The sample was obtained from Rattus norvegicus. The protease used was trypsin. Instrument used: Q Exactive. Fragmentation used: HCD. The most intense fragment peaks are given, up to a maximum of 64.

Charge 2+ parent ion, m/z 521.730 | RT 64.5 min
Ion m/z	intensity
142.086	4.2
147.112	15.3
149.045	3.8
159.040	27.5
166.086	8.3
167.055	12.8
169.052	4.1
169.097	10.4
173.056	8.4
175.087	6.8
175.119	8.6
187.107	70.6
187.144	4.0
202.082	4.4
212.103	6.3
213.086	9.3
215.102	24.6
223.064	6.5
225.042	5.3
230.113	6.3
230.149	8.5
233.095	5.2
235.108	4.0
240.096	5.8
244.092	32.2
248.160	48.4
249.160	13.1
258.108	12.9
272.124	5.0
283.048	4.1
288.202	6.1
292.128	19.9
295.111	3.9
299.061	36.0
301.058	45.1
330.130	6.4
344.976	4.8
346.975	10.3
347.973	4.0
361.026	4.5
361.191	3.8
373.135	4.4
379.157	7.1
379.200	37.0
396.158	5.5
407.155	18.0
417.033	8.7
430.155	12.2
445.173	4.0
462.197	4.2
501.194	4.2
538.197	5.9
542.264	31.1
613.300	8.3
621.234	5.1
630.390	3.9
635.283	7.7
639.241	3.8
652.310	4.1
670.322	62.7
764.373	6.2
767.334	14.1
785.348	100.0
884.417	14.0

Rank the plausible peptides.
[+43.0058]-DVDGAYMTK
Conf.: good, 90%

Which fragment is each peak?
y1 at 147.112 | b1 at 159.040 | int. DG at 173.056 | int. VD-CO at 187.107 | int. VD at 215.102 | a2 at 230.113 | y2-H2O at 230.149 | int. MT at 233.095 | int. AY at 235.108 | b2-H2O at 240.096 | int. DGA at 244.092 | y2 at 248.160 | b2 at 258.108 | int. VDG at 272.124 | int. GAY at 292.128 | int. YM at 295.111 | y3-H2O at 361.191 | b3 at 373.135 | y3 at 379.200 | int. YMT at 396.158 | int. DGAY at 407.155 | b4 at 430.155 | b5 at 501.194 | y4 at 542.264 | y5 at 613.300 | y6-H2O at 652.310 | y6 at 670.322 | y7-H2O at 767.334 | y7 at 785.348 | y8 at 884.417

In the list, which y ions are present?
y1, y2, y3, y4, y5, y6, y7 and y8.

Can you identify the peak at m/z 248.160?
It is y2 at m/z 248.160: the last 2 residues (TK), charge 1+.

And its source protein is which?
Keratin, type II cytoskeletal 1 (KRT1, P04264, Homo sapiens), residues 290 to 298.

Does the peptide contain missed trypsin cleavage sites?
Missed cleavages: none.